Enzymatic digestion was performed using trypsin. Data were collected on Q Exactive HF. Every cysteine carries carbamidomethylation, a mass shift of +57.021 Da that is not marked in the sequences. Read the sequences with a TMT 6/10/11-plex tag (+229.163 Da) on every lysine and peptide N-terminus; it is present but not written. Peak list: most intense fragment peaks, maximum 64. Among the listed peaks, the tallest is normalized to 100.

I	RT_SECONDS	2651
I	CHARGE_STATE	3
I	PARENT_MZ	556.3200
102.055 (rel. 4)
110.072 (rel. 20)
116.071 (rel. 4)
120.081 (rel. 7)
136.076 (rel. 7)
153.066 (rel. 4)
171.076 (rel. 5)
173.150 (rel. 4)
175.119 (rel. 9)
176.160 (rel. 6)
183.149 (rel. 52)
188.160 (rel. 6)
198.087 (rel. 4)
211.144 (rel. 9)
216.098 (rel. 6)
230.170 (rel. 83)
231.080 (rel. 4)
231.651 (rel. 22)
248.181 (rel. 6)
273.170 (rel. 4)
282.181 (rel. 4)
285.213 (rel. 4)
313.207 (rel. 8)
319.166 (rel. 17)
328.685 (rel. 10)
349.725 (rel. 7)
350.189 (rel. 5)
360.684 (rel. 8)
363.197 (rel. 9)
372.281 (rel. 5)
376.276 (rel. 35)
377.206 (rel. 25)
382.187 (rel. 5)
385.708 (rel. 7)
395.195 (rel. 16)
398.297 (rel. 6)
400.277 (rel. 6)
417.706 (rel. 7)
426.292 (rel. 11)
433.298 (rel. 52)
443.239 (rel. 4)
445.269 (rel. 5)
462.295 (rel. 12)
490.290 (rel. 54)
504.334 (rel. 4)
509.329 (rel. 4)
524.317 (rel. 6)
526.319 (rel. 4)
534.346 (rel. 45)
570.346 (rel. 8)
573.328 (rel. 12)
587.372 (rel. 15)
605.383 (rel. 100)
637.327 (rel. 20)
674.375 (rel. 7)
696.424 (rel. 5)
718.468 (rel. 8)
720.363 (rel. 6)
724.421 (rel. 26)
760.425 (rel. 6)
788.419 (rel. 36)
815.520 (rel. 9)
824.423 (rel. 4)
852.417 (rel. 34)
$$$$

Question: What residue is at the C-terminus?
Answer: Lysine, K.

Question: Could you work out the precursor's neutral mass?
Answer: Evaluating 3 × (m/z − 1.00728) gives 1665.938 Da.

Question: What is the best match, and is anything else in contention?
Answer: M[Oxidation]IM[Oxidation]TNPIATGK, probability 0.90

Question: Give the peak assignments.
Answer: 183.15 (int. PI-CO) | 198.09 (int. TN-H2O) | 211.14 (int. PI) | 216.10 (int. TN) | 230.17 (whole tag) | 282.18 (int. PIA) | 376.28 (y1) | 377.21 (b1) | 426.29 (b2-CH4SO) | 433.30 (y2) | 462.30 (a2) | 490.29 (b2) | 534.35 (y3) | 573.33 (b3-CH4SO) | 587.37 (y4-H2O) | 605.38 (y4) | 637.33 (b3) | 674.38 (b4-CH4SO) | 718.47 (y5) | 720.36 (b4-H2O) | 788.42 (b5-CH4SO) | 815.52 (y6) | 824.42 (a5) | 852.42 (b5)